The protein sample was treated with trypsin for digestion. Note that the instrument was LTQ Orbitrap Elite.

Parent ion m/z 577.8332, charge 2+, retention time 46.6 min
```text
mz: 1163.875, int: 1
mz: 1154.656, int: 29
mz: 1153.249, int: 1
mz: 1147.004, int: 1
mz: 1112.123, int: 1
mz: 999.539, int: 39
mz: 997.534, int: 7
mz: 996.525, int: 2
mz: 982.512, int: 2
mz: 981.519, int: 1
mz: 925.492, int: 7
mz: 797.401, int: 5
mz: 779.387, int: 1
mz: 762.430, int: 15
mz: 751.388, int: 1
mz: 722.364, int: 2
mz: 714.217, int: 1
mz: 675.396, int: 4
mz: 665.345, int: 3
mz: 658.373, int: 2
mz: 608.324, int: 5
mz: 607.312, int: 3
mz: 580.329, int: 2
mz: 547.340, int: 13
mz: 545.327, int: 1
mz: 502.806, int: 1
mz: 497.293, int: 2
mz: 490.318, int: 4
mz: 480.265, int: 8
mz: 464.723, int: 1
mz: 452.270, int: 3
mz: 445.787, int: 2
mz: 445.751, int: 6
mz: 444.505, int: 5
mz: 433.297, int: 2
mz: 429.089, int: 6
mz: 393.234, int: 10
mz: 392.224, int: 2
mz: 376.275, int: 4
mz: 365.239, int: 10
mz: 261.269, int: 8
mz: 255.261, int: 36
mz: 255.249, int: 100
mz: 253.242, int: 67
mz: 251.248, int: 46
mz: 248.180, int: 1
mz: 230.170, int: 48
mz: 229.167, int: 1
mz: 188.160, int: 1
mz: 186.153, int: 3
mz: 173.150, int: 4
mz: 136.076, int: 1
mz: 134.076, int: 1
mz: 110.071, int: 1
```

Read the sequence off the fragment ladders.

The precursor appears at m/z 577.8332 with charge 2+; its neutral mass is 1153.652 Da.

Beginning at water plus a proton (19.018), read the y ions from the C-terminus:
y1 376.275: +357.257 = K(+229.16)
y2 433.297: +57.022 = G
y3 490.318: +57.021 = G
y4 547.340: +57.022 = G
y5 675.396: +128.056 = Q
y6 762.430: +87.034 = S
Last y ion to MH+: 392.23 = Y with the terminal +229.16

Reading from the N-terminal end, the b series starts at a proton (1.007):
b1 393.234: +392.227 = Y with the terminal +229.16
b2 480.265: +87.031 = S
b3 608.324: +128.059 = Q
b4 665.345: +57.021 = G
b5 722.364: +57.019 = G
b6 779.387: +57.023 = G
What remains between the final b ion and the whole peptide (MH+, less water)? 357.26 = K(+229.16)

Peptide: (tmt)-YSQGGGK(tmt) | calculated mass: 1153.650 Da.

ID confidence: 0.99
Peak annotations: 230.170 intact tag, 1154.656 parent, 762.430 y6, 547.340 y4, 393.234 b1, 365.239 a1, 480.265 b2, 608.324 b3, 376.275 y1, 490.318 y3, 675.396 y5, 452.270 a2, 665.345 b4, 658.373 y5-NH3, 433.297 y2, 580.329 a3, 722.364 b5, 779.387 b6, 136.076 Y immonium, 751.388 a6